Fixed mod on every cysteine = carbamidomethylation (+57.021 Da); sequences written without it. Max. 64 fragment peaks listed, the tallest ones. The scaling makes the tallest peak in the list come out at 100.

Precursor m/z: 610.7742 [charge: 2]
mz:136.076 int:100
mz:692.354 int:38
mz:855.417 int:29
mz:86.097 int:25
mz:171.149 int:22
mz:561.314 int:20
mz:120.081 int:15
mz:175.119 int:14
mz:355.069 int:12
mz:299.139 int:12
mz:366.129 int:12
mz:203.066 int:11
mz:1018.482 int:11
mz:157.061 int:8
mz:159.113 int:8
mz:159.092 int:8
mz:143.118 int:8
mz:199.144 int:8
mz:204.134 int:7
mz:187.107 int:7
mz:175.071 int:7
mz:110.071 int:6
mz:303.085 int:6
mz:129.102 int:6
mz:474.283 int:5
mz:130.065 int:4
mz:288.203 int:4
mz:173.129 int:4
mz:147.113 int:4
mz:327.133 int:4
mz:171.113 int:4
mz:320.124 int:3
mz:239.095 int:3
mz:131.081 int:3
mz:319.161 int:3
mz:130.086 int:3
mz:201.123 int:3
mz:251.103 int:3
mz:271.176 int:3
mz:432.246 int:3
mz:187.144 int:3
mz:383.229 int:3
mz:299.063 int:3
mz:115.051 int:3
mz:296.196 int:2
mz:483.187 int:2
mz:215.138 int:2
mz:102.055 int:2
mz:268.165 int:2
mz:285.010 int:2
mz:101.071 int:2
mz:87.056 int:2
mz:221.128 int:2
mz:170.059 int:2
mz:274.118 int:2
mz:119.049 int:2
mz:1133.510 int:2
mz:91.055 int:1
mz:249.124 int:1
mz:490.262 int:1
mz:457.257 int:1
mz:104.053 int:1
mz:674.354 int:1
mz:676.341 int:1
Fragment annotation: imm(L/I) 86.097, imm(M) 104.053, imm(Y) 136.076, imm(W) 159.092, a2 175.071, y1 175.119, b2 203.066, y2-17 271.176, int SW 274.118, y2 288.203, int YY-28 299.139, int YY 327.133, b3 366.129, y3-17 457.257, y3 474.283, y4 561.314, y5 692.354, y6 855.417, y7 1018.482, y8 1133.510
Assignment: SDYYMSWIR, confident
PTMs: none
Calculated mass: 1219.5332 Da
Error: +0.5 ppm
Bonds covered: 8 of 8
Protein: Immunoglobulin heavy variable 3-11 (IGHV3-11, P01762)
Protein positions: 49-57
Species: Homo sapiens
Residues the ladder does not order: none

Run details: Species of origin: Homo sapiens. Sample details: material: serum antibodies; extract: desmoglein affinity column unbound fraction; method: LC-MS/MS, Q Exactive Plus. The data were collected using HCD fragmentation.